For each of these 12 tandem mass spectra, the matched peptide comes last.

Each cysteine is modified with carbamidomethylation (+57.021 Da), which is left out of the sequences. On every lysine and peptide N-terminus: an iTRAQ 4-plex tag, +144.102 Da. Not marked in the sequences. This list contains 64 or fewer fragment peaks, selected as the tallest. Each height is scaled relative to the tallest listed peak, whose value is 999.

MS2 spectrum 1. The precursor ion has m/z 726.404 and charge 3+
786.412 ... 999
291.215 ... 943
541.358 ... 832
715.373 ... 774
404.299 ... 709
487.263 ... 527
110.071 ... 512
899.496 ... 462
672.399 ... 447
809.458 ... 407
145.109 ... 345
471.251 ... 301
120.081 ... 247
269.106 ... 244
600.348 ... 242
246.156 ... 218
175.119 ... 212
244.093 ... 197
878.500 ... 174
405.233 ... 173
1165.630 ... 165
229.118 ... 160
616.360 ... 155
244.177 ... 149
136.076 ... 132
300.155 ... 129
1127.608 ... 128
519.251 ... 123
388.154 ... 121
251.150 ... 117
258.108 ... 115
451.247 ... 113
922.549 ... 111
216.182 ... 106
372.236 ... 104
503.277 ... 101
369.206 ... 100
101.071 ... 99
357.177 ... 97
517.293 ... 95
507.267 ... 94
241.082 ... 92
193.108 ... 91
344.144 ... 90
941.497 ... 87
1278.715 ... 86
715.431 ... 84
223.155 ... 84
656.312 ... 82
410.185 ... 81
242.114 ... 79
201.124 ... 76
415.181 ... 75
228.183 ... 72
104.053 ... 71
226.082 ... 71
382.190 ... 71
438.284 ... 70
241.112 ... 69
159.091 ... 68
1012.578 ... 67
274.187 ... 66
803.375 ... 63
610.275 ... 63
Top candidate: VQDLDALIDQIHMHLK - 0.99
Backbone bonds with an ion: 15 of 15
From protein: EF-hand domain-containing protein 1 (Efhc1, Q9D9T8)
Peaks accounted for: 786.412 b6 | 291.215 y1 | 541.358 y3 | 715.373 b5 | 404.299 y2 | 487.263 b3 | 110.071 Imm-H | 899.496 b7 | 672.399 y4 | 809.458 y5 | 145.109 tag ion | 269.106 int(HM) | 600.348 b4 | 244.093 int(QD) | 405.233 y5^2+ | 1165.630 y8 | 229.118 int(DL) | 244.177 b1 | 300.155 int(LDA) | 1127.608 b9 | 519.251 int(IHMH) | 251.150 int(IH) | 922.549 y6 | 216.182 a1 | 372.236 b2 | 101.071 Imm-Q | 357.177 int(QDL) | 517.293 y7-NH3^2+ | 344.144 int(DLD) | 1278.715 y9 | 223.155 int(IH-CO) | 201.124 int(DL-CO) | 415.181 int(DLDA) | 104.053 Imm-M | 382.190 int(IHM) | 241.112 int(HM-CO) | 1012.578 b8 | 274.187 y1-NH3

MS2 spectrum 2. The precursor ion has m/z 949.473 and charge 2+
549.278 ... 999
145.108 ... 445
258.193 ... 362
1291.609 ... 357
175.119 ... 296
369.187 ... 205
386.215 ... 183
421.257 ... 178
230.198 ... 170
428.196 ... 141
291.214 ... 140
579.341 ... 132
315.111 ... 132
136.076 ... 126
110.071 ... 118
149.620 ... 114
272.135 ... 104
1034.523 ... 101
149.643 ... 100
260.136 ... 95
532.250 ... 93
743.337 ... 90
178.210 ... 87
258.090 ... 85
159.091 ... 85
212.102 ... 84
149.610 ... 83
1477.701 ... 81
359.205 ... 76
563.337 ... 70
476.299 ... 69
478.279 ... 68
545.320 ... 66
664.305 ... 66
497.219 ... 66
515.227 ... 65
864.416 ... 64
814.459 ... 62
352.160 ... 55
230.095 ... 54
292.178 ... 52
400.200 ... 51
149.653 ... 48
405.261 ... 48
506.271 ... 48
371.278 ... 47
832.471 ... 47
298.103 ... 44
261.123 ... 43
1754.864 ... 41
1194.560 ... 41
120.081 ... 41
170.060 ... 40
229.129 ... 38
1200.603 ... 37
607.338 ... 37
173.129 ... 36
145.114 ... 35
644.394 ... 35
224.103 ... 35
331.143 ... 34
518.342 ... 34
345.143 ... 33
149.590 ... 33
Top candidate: IYWPCGLSIDYPNR - 0.99
Backbone bonds with an ion: 10 of 13
From protein: Low-density lipoprotein receptor-related protein 2 (Lrp2, A2ARV4)
Peaks accounted for: 549.278 y4 | 145.108 tag ion | 258.193 b1 | 1291.609 y11 | 175.119 y1 | 369.187 y3-NH3 | 386.215 y3 | 421.257 b2 | 230.198 a1 | 428.196 int(PCGL) | 579.341 a3 | 315.111 int(PCG) | 136.076 Imm-Y | 272.135 y2-NH3 | 1034.523 b7 | 532.250 y4-NH3 | 258.090 int(PC) | 159.091 Imm-W | 212.102 int(PN) | 1477.701 y12 | 664.305 y5 | 515.227 int(PCGLS) | 864.416 b5 | 230.095 int(PC-CO) | 261.123 int(YP) | 1194.560 y10 | 607.338 b3 | 331.143 int(CGL)

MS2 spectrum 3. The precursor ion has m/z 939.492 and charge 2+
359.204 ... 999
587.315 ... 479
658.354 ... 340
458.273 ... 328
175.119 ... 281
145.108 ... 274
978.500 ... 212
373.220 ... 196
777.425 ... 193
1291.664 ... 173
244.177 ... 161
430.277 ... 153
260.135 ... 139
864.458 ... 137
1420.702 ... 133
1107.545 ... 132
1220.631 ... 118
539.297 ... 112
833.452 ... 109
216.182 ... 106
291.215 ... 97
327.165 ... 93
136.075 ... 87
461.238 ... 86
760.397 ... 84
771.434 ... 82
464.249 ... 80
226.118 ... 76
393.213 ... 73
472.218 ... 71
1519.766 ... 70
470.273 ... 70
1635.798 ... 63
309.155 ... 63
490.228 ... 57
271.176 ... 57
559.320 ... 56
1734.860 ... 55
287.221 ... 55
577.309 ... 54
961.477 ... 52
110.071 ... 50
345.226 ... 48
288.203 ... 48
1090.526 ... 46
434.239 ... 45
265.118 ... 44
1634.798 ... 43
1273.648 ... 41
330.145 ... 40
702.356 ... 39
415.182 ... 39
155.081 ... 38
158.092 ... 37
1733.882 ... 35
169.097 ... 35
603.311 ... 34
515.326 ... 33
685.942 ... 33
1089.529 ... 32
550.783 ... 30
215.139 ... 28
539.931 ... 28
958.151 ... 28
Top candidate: VDVEALENSPGATYIR - 0.99
Backbone bonds with an ion: 11 of 15
From protein: Signal recognition particle subunit SRP72 (Srp72, F8VQC1)
Peaks accounted for: 359.204 b2 | 587.315 b4 | 658.354 b5 | 458.273 b3 | 175.119 y1 | 145.108 tag ion | 978.500 y9 | 777.425 y7 | 1291.664 y12 | 244.177 b1 | 430.277 a3 | 864.458 y8 | 1420.702 y13 | 1107.545 y10 | 1220.631 y11 | 216.182 a1 | 327.165 int(PGAT) | 136.075 Imm-Y | 760.397 y14^2+ | 771.434 b6 | 226.118 int(PGA) | 1519.766 y14 | 1635.798 y15 isotope | 490.228 int(PGATY) | 271.176 y2-NH3 | 559.320 a4 | 961.477 y9-NH3 | 288.203 y2 | 1090.526 y10-NH3 | 434.239 y3-NH3 | 265.118 int(TY) | 1634.798 y15 | 1273.648 y12-H2O | 415.182 int(DVEA) | 155.081 int(PG) | 158.092 y1-NH3 | 603.311 int(PGATYI) | 1089.529 y10-H2O

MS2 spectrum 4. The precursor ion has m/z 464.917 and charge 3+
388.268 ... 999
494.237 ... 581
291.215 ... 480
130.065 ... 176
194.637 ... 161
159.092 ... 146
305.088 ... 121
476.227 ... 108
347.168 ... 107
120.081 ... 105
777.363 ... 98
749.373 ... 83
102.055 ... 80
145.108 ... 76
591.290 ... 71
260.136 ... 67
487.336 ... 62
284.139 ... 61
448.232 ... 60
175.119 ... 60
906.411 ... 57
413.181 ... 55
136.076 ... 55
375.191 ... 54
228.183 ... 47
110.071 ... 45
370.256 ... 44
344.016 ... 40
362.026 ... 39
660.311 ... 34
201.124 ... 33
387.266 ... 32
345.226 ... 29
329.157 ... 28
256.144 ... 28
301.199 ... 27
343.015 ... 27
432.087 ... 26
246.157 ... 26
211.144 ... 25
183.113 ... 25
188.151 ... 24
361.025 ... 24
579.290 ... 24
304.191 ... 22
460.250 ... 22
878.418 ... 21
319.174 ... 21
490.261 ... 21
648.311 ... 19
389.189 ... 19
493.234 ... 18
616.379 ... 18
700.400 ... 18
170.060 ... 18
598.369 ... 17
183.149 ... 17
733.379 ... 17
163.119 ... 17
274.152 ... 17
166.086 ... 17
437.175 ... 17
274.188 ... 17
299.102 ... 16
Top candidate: DSFPWEVPK - 0.99
Backbone bonds with an ion: 8 of 8
From protein: S-adenosylmethionine synthase isoform type-2 (Mat2a, Q3THS6)
Peaks accounted for: 388.268 y2 | 494.237 b3 | 291.215 y1 | 194.637 y2^2+ | 159.092 Imm-W | 476.227 b3-H2O | 347.168 b2 | 120.081 Imm-F | 777.363 b5 | 749.373 a5 | 102.055 Imm-E | 145.108 tag ion | 591.290 b4 | 260.136 b1 | 487.336 y3 | 284.139 int(PW) | 906.411 b6 | 413.181 int(PWE) | 370.256 y2-H2O | 329.157 b2-H2O | 256.144 int(PW-CO) | 878.418 a6 | 319.174 a2 | 616.379 y4 | 598.369 y4-H2O | 274.188 y1-NH3

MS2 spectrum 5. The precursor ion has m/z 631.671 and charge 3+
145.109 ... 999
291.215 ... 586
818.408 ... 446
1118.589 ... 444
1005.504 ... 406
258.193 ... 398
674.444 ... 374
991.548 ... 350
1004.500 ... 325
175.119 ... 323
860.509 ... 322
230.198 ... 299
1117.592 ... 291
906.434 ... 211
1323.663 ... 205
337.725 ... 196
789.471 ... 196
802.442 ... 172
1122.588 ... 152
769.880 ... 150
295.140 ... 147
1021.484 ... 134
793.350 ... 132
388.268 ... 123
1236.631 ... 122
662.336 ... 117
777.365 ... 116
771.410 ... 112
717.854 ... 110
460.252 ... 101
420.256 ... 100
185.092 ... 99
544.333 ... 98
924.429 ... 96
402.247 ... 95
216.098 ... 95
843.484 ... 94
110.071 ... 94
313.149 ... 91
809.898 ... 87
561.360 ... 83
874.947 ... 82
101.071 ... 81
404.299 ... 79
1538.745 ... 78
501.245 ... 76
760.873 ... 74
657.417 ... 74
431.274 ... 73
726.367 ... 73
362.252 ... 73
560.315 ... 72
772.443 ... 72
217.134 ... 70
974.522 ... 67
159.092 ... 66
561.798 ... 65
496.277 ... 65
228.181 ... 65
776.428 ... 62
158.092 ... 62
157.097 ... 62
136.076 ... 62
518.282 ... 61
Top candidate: LPSQSNMMADINRK - 0.99
Backbone bonds with an ion: 12 of 13
From protein: Flavin-containing monooxygenase (Gm4846, B2RWH8)
Peaks accounted for: 145.109 tag ion | 291.215 y1 | 818.408 y13^2+ | 258.193 b1 | 674.444 y4 | 991.548 y7 | 860.509 y6 | 230.198 a1 | 1323.663 y10 | 337.725 y4^2+ | 789.471 y5 | 1122.588 y8 | 769.880 y12^2+ | 295.140 int(PSQ-H2O) | 1236.631 y9 | 662.336 y10^2+ | 771.410 b6 | 717.854 y11-NH3^2+ | 185.092 int(PS) | 544.333 y3-NH3 | 216.098 int(SQ) | 843.484 y6-NH3 | 313.149 int(PSQ) | 809.898 y13-NH3^2+ | 561.360 y3 | 101.071 Imm-Q | 1538.745 y12 | 760.873 y12-H2O^2+ | 657.417 y4-NH3 | 726.367 y11^2+ | 772.443 y5-NH3 | 974.522 y7-NH3 | 561.798 y8^2+ | 496.277 y7^2+ | 157.097 int(PS-CO)

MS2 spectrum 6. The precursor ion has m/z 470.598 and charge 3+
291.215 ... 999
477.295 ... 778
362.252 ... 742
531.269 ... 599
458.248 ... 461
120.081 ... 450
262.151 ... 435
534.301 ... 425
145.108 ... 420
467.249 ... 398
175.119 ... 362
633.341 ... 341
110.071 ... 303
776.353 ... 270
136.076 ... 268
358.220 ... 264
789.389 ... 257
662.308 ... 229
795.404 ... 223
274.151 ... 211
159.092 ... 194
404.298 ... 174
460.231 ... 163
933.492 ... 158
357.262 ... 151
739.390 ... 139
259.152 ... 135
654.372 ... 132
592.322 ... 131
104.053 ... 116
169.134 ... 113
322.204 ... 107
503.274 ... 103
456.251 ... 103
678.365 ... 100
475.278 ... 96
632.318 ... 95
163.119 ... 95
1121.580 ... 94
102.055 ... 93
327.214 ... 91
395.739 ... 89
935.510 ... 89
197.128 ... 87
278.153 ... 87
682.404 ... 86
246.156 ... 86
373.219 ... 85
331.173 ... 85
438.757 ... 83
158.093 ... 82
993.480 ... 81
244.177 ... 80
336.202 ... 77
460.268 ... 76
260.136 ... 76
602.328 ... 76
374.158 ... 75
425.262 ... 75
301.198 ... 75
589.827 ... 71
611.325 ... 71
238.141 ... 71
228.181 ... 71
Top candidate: SSRPVFDWK - 0.99
Backbone bonds with an ion: 6 of 8
From protein: Glutaryl-CoA dehydrogenase, mitochondrial (Gcdh, Q60759)
Peaks accounted for: 291.215 y1 | 477.295 y2 | 458.248 b3-NH3 | 120.081 Imm-F | 145.108 tag ion | 467.249 b7^2+ | 159.092 Imm-W | 933.492 b7 | 739.390 y4 | 654.372 b5-NH3 | 592.322 y3 | 475.278 b3 | 935.510 y6 | 278.153 b4-NH3^2+ | 336.202 b5^2+ | 460.268 y2-NH3 | 589.827 y8^2+ | 238.141 b3^2+

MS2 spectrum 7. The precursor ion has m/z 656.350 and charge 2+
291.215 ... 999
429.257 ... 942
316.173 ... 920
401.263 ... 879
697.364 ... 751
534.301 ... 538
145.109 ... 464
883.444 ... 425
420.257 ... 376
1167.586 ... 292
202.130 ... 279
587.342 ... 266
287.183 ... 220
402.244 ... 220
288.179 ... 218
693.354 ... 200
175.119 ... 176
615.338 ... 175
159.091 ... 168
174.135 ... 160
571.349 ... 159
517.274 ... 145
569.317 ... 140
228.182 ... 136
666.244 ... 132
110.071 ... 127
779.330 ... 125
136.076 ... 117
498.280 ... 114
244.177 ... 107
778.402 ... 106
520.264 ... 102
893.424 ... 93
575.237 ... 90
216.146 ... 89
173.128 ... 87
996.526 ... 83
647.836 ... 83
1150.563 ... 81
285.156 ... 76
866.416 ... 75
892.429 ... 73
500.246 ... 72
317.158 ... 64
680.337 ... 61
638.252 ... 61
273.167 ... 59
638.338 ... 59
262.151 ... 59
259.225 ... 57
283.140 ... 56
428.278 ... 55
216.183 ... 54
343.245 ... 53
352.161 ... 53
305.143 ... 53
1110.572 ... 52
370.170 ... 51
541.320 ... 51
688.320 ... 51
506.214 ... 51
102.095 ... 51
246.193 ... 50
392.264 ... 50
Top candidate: GNLWYNEK - 0.99
Backbone bonds with an ion: 7 of 7
From protein: Cation channel sperm-associated auxiliary subunit beta (Catsperb, A2RTF1)
Peaks accounted for: 291.215 y1 | 429.257 b3 | 316.173 b2 | 401.263 a3 | 697.364 y4 | 534.301 y3 | 145.109 tag ion | 883.444 y5 | 420.257 y2 | 202.130 b1 | 587.342 a4 | 402.244 y2-H2O | 288.179 a2 | 615.338 b4 | 159.091 Imm-W | 174.135 a1 | 517.274 y3-NH3 | 136.076 Imm-Y | 778.402 b5 | 996.526 y6 | 647.836 precursor-NH3^2+ | 866.416 y5-NH3 | 680.337 y4-NH3 | 1110.572 y7

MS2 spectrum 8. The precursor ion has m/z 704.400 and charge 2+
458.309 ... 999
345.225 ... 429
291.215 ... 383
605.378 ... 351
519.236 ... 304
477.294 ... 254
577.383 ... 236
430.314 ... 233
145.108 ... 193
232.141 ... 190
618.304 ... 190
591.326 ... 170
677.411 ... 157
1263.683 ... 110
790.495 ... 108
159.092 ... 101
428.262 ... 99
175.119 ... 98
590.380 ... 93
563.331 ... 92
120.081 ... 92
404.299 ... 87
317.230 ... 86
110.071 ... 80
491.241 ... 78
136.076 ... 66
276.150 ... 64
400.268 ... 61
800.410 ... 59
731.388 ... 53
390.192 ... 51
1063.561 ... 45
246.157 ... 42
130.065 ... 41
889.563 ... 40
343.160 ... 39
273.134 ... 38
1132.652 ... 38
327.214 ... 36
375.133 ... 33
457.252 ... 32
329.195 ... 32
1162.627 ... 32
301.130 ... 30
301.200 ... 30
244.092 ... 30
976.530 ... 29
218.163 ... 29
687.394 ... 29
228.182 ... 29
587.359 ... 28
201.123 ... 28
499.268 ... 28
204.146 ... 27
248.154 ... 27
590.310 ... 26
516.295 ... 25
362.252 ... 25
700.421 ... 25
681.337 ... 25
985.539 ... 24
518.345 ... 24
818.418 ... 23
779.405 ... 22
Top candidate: MNEVISLWK - 0.99
Backbone bonds with an ion: 8 of 8
From protein: Spectrin alpha chain, non-erythrocytic 1 (Sptan1, P16546)
Peaks accounted for: 291.215 y1 | 519.236 b3 | 477.294 y2 | 145.108 tag ion | 618.304 b4 | 677.411 y4 | 790.495 y5 | 159.092 Imm-W | 590.380 y3 | 491.241 a3 | 276.150 b1 | 800.410 b6-H2O | 731.388 b5 | 390.192 b2 | 889.563 y6 | 343.160 int(NEV) | 1132.652 y8 | 248.154 a1 | 590.310 a4 | 818.418 b6

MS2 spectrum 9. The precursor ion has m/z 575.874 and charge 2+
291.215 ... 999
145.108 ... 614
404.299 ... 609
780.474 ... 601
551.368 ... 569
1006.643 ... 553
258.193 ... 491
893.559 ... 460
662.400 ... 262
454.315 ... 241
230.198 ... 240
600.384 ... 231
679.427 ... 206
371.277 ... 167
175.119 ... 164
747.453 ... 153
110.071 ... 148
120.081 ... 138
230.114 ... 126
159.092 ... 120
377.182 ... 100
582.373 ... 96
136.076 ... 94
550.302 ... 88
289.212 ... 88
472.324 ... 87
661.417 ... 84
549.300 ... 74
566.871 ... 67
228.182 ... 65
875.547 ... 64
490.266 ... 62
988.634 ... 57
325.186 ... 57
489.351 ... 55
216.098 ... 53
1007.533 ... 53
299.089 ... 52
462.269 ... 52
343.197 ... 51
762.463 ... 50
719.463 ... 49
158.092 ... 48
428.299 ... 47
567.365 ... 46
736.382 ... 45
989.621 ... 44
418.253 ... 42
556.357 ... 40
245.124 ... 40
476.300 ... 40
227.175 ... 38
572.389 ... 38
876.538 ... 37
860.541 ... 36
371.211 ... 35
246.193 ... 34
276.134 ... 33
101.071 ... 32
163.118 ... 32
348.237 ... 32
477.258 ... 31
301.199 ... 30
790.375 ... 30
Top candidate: LLTQFLK - 0.99
Backbone bonds with an ion: 6 of 6
Peaks accounted for: 291.215 y1 | 145.108 tag ion | 404.299 y2 | 780.474 y5 | 551.368 y3 | 258.193 b1 | 893.559 y6 | 662.400 y4-NH3 | 454.315 b3-H2O | 230.198 a1 | 600.384 b4 | 679.427 y4 | 371.277 b2 | 747.453 b5 | 120.081 Imm-F | 230.114 int(TQ) | 377.182 int(TQF) | 582.373 b4-H2O | 472.324 b3 | 661.417 y4-H2O | 566.871 precursor-H2O^2+ | 875.547 y6-H2O | 490.266 int(LTQF) | 325.186 int(LTQ-H2O) | 343.197 int(LTQ) | 762.463 y5-H2O | 567.365 precursor-NH3^2+ | 572.389 a4 | 876.538 y6-NH3 | 860.541 b6 | 276.134 int(QF) | 101.071 Imm-Q

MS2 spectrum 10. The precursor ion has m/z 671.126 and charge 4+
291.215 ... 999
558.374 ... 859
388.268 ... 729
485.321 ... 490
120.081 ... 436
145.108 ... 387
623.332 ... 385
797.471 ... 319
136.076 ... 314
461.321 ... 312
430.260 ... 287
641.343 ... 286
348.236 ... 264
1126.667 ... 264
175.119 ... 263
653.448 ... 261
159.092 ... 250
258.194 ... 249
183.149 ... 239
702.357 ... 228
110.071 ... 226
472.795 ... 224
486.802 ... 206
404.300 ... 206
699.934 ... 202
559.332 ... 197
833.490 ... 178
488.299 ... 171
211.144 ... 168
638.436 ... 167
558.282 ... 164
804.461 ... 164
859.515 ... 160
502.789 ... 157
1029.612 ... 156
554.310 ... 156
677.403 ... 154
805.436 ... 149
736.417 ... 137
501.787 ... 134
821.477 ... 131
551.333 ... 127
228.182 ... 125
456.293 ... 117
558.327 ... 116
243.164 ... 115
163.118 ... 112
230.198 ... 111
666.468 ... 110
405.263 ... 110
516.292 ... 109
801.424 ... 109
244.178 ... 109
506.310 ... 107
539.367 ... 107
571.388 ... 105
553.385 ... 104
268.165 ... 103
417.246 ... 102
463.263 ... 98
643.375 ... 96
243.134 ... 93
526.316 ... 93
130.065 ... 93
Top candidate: VFYSITGQGADKPPVGVFIIER - 0.99
Backbone bonds with an ion: 11 of 21
From protein: Cadherin-1 (Cdh1, P09803)
Peaks accounted for: 120.081 Imm-F | 145.108 tag ion | 623.332 b4-H2O | 136.076 Imm-Y | 641.343 b4 | 1126.667 y10 | 175.119 y1 | 699.934 y11^2+ | 833.490 y7 | 1029.612 y9 | 554.310 b3 | 677.403 y5 | 736.417 b5-H2O | 821.477 y14^2+ | 516.292 int(GADK) | 244.178 b1 | 417.246 y3 | 526.316 a3

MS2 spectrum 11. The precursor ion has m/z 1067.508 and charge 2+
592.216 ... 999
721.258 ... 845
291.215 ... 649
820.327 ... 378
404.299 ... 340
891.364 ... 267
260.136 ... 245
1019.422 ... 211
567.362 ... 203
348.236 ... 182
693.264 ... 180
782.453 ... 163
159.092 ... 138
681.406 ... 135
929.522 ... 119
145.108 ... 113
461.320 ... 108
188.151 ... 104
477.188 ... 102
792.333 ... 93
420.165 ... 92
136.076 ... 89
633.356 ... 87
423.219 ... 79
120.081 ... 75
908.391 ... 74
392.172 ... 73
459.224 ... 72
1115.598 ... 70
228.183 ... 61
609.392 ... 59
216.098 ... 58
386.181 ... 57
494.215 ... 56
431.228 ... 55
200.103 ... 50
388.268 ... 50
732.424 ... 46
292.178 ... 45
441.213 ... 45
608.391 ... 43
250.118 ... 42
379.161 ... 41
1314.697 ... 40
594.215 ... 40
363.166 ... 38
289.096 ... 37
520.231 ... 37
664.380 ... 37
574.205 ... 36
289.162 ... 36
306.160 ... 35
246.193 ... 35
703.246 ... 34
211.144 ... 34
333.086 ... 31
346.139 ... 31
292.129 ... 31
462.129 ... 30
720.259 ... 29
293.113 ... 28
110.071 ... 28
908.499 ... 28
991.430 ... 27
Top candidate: DCGDEVAQWFTNYLK - 0.99
Backbone bonds with an ion: 14 of 14
From protein: Mitochondrial amidoxime reducing component 2 (Mtarc2, Q922Q1)
Peaks accounted for: 592.216 b4 | 721.258 b5 | 291.215 y1 | 820.327 b6 | 404.299 y2 | 891.364 b7 | 260.136 b1 | 1019.422 b8 | 567.362 y3 | 693.264 a5 | 782.453 y5 | 159.092 Imm-W | 681.406 y4 | 929.522 y6 | 145.108 tag ion | 477.188 b3 | 792.333 a6 | 420.165 b2 | 136.076 Imm-Y | 120.081 Imm-F | 392.172 a2 | 1115.598 y7 | 216.098 int(TN) | 386.181 int(AQW) | 200.103 int(AQ) | 379.161 int(TNY) | 1314.697 y9 | 363.166 int(FTN) | 664.380 y4-NH3 | 574.205 b4-H2O | 703.246 b5-H2O | 333.086 int(CGD) | 462.129 int(CGDE) | 991.430 a8

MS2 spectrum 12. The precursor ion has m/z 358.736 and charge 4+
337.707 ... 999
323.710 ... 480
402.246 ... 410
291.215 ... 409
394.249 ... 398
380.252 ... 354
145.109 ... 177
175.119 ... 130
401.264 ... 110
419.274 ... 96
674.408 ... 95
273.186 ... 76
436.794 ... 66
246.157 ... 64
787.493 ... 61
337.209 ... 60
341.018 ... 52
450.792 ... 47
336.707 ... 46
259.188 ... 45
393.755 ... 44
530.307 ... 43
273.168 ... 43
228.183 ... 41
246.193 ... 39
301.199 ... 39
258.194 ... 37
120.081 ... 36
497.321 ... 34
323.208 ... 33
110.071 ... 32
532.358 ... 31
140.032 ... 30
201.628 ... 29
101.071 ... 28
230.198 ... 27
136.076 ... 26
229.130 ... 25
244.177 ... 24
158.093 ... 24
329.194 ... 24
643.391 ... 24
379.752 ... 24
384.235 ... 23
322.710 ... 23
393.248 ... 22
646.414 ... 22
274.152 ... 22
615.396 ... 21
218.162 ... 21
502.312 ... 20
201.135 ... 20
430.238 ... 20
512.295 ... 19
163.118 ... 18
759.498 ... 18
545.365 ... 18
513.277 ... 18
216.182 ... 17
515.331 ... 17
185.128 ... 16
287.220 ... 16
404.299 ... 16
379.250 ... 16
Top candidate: QKELLLQK - 0.99
Backbone bonds with an ion: 7 of 7
Peaks accounted for: 337.707 b3^2+ | 402.246 y2-NH3 | 291.215 y1 | 394.249 b4^2+ | 145.109 tag ion | 401.264 y2-H2O | 419.274 y2 | 674.408 b3 | 273.186 b2^2+ | 787.493 b4 | 450.792 b5^2+ | 273.168 b1 | 532.358 y3 | 201.628 y2-NH3^2+ | 101.071 Imm-Q | 329.194 b3-NH3^2+ | 646.414 a3 | 759.498 a4 | 545.365 b2 | 515.331 y3-NH3

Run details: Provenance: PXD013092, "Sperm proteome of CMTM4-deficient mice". Taxon: Mus musculus. Sample conditions: material: sperm; itraq mix: Cmtm4 knockout and wild type. enzyme=trypsin. The instrument in this experiment was Q Exactive.